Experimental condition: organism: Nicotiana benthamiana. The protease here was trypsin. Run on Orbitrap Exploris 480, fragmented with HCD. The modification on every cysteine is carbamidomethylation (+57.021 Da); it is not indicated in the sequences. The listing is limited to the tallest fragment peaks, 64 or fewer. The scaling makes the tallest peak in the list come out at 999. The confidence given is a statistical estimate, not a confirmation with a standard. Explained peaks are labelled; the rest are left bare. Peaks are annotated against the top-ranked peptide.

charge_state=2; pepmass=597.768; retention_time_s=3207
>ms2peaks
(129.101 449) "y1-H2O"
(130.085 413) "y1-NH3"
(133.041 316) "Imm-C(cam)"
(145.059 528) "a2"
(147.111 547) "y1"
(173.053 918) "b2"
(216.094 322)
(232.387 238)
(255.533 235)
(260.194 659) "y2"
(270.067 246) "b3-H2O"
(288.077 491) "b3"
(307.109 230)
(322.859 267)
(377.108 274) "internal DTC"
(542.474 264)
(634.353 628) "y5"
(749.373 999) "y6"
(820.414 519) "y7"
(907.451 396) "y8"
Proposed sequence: DGDSADTCIIK (99%)
PTMs: only the fixed ones | Formula: C47H79N13O21S | Calculated mass: 1193.5234 Da | Explained intensity: 83% | Cleavages seen: 7 of 10 | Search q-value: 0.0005 | Measured neutral mass: 1193.521 Da | Stretches of unproven order: D1-G2, T7-I9